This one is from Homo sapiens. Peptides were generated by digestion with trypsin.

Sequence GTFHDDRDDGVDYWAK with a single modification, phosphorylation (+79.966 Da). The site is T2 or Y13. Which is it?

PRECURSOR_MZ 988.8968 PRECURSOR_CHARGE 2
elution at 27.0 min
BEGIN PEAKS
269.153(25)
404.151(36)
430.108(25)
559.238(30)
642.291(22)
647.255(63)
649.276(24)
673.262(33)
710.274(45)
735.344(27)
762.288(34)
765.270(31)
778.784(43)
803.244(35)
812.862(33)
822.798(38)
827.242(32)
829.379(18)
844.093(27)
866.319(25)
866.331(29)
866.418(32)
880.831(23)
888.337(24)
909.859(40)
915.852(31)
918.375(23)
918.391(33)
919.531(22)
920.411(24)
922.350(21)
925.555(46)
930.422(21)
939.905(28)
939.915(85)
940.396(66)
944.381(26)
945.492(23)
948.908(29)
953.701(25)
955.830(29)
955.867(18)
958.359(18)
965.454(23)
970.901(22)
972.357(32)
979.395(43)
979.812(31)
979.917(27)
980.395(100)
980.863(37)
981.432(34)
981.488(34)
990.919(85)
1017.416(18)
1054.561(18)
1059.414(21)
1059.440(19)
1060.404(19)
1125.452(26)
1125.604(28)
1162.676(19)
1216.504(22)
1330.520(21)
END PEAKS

Ion evidence (y4+ at 647.255, y11++ at 710.274 and y14++ at 909.859) fits Y13, not T2. The site is Y13, that is, GTFHDDRDDGVDY(ph)WAK.

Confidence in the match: near certain
Annotation:
m/z 647.26: y4+
m/z 762.29: y5+
m/z 918.38: y7+
m/z 710.27: y11++
m/z 909.86: y14++
m/z 673.26: b6+
m/z 944.38: b8+
m/z 1059.41: b9+
m/z 1330.52: b12+
m/z 915.85: b15++
m/z 778.78: b13-NH3++
m/z 939.91: parent-H3PO4++
m/z 980.40: parent-NH3++